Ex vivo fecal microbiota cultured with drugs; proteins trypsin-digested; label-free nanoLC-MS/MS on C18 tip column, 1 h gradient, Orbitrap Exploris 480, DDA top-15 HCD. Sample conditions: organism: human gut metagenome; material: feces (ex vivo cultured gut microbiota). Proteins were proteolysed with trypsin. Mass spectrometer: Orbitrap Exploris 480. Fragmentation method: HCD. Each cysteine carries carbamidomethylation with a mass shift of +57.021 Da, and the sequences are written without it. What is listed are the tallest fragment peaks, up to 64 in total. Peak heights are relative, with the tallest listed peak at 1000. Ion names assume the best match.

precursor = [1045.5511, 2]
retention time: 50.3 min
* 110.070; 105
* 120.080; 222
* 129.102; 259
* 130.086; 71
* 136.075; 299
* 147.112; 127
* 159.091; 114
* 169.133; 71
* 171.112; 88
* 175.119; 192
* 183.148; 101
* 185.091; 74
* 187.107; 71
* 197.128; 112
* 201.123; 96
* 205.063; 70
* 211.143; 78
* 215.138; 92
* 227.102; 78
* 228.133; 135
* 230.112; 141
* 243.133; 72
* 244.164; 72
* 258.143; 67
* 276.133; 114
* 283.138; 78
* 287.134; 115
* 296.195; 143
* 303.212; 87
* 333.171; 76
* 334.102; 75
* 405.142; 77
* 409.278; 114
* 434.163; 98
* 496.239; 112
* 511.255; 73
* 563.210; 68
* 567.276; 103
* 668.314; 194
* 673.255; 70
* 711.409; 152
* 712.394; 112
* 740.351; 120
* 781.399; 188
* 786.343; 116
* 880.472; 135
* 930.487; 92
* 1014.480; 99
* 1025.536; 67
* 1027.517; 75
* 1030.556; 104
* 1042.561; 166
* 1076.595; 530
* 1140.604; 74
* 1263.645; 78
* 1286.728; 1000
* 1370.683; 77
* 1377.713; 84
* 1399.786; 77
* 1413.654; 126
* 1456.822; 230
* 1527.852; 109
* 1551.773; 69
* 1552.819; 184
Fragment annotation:
y1-H2O: 129.10
y1-NH3: 130.09
immonium Y: 136.08
y1: 147.11
PV-CO internal: 169.13
GL internal: 171.11
LP-CO internal: 183.15
PV internal: 197.13
GM[Oxidation] internal: 205.06
LP internal: 211.14
IT internal: 215.14
b2: 230.11
b3: 287.13
PVV internal: 296.20
y3: 333.17
GM[Oxidation]E internal: 334.10
GM[Oxidation]EA internal: 405.14
IPVV internal: 409.28
b4: 434.16
y4: 496.24
b5: 563.21
y5: 567.28
y6: 668.31
b7-H2O: 673.26
b8-CH4SO: 740.35
y7: 781.40
b8-H2O: 786.34
y8: 880.47
b10: 1014.48
y10: 1076.60
y12: 1286.73
y13: 1399.79
y14: 1456.82
y15: 1527.85
Call: TQGM[Oxidation]EAGLPIPVVITAYADK (99%)
PTMs: oxidation on M4
Molecular formula: C93H152N22O30S
Bond coverage: 15 of 19
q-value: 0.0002